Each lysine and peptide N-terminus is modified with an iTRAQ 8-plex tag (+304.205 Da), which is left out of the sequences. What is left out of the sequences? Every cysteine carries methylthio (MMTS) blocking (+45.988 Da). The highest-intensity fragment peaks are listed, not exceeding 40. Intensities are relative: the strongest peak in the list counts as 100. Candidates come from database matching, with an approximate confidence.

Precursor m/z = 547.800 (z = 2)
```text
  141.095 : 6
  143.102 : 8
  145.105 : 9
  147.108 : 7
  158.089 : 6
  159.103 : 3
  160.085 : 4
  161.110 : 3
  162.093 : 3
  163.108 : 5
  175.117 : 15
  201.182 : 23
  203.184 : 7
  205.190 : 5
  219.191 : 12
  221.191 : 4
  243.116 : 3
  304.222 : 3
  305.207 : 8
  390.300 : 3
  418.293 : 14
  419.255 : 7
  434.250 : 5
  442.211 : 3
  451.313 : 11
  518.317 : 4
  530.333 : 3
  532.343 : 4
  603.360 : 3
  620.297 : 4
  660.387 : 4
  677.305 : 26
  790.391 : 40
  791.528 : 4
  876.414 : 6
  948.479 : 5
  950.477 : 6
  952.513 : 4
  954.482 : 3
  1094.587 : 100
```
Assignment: LGGAGMER
Probability correct: 95%
Alternatives: n/a
Elemental formula: C38[13C]7H79N14[15N]O14S | Intensity explained: 44% | Backbone bonds with an ion: 5 of 7 | Protein: Heterogeneous nuclear ribonucleoprotein M (HNRNPM, P52272) | Precursor neutral mass: 1093.585 Da
Ion assignments: y1-NH3 at 158.089, y1 at 175.117, a1 at 390.300, b1 at 418.293, b3 at 532.343, b4 at 603.360, b5 at 660.387, y7 at 677.305, parent at 1094.587

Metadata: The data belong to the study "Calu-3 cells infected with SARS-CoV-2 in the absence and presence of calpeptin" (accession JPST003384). The material is from Homo sapiens. The sample: strain: Calu-3; material: cells. Peptides were generated by digestion with trypsin. These spectra were measured on TripleTOF 5600.